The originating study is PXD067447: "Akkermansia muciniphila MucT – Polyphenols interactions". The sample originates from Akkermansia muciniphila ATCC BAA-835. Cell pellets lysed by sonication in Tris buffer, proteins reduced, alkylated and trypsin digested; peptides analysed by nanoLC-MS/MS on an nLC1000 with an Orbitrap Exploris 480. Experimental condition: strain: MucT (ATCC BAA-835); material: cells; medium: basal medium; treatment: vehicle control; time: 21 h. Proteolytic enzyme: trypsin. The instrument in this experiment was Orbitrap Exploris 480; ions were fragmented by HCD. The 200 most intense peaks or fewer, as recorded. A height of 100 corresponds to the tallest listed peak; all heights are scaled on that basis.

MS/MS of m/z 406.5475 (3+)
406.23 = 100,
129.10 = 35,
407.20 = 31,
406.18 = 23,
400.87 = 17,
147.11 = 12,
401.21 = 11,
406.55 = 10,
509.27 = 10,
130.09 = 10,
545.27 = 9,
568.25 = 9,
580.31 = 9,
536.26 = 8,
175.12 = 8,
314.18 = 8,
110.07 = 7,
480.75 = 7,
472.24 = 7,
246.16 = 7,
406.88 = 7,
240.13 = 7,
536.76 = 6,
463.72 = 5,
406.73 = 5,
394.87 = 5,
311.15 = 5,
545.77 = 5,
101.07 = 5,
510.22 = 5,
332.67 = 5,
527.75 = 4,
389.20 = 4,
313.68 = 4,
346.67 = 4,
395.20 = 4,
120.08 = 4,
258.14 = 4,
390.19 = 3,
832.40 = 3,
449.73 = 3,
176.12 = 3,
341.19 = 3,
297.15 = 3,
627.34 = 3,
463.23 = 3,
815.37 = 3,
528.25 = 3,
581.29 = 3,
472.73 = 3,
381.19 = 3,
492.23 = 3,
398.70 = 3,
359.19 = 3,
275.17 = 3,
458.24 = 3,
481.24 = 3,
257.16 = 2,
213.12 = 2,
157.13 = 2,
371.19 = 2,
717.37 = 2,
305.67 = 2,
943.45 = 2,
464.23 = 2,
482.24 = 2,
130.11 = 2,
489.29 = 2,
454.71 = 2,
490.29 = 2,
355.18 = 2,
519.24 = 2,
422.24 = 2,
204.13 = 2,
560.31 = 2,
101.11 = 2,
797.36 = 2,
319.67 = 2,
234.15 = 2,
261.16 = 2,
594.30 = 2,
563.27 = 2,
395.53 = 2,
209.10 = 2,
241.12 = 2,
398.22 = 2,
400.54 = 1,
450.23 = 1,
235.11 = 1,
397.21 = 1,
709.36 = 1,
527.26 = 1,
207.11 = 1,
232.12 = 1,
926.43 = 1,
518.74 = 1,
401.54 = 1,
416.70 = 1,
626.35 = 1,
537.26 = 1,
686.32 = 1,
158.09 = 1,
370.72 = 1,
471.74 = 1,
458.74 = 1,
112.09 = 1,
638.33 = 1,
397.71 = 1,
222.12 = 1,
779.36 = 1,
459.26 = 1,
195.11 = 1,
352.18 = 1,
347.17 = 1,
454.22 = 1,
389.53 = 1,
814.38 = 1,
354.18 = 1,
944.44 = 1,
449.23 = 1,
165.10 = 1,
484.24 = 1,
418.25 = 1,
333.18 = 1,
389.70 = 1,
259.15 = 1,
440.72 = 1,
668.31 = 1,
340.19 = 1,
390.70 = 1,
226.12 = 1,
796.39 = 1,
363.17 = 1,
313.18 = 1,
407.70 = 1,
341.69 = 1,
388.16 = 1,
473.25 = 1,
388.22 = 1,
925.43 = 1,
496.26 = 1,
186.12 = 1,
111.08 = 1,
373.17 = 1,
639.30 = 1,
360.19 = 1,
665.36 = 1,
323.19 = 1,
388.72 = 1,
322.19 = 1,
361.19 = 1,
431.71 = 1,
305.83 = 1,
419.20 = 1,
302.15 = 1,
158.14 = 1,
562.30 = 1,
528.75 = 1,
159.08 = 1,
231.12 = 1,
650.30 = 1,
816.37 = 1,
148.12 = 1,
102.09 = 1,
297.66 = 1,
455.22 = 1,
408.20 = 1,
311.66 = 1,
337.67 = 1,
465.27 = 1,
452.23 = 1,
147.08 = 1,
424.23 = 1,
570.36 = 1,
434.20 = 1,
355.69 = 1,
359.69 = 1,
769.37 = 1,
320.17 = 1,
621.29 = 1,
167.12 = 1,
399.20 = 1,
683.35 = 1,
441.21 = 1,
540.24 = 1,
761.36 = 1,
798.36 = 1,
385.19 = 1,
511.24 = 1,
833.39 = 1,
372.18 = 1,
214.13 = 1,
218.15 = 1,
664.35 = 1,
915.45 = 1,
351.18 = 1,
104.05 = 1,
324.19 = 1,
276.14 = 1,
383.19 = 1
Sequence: KEKDHASFQK
Match probability: 0.99
Could also be: none in contention
Mods: none | Chemical formula: C53H84N16O17 | Mass error: +0.5 ppm | Intensity explained: 45% | Species: Akkermansia muciniphila | Stretches of unproven order: none
Labelled peaks: imm Q 101.07, a1 101.11, imm H 110.07, imm H iso1 111.08, imm F 120.08, y1-18 129.10, y1-17 130.09, y1-18 iso1 130.11, y1 147.11, y1 iso1 148.12, AS internal 159.08, HA internal 209.10, b2-18 240.13, b2-17 241.12, y2-18 257.16, b2 258.14, b2 iso1 259.15, y2 275.17, FQ internal 276.14, b5-17(2+) 311.15, b5-17(2+) iso1 311.66, b5(2+) 319.67, b5(2+) iso1 320.17, b6-17(2+) 346.67, b6-17(2+) iso1 347.17, b6(2+) 355.18, b6(2+) iso1 355.69, y6(2+) 359.19, y6(2+) iso1 359.69, SFQ internal 363.17, EKD internal 373.17, KDH internal 381.19, b7-18(2+) 389.70, b7-17(2+) 390.19, b7(2+) 398.70, prec-18(3+) 400.54, prec-17(3+) 400.87, prec-17(3+) iso1 401.21, prec-17(3+) iso2 401.54, prec(3+) 406.55, prec(3+) iso1 406.88, y7(2+) 416.70, y3 422.24, ASFQ internal 434.20, b8-18(2+) 463.23, b8-17(2+) 463.72, b8-17(2+) iso1 464.23, y8-18(2+) 471.74, b8(2+) 472.24, b8(2+) iso1 472.73, y8(2+) 480.75, b4-17 484.24, y4 509.27, b9-18(2+) 527.26, b9-17(2+) 527.75, b9-17(2+) iso1 528.25, b9(2+) 536.26, b9(2+) iso1 536.76, b9(2+) iso2 537.26, y9(2+) 545.27, y9(2+) iso1 545.77, y5-18 562.30, y5-17 563.27, y5 580.31, b5-17 621.29, b5 638.33, b6 709.36, y6 717.37, b7-17 779.36, b7 796.39, y7-18 814.38, y7-17 815.37, y7-17 iso1 816.37, y7 832.40, b8-17 926.43, b8 943.45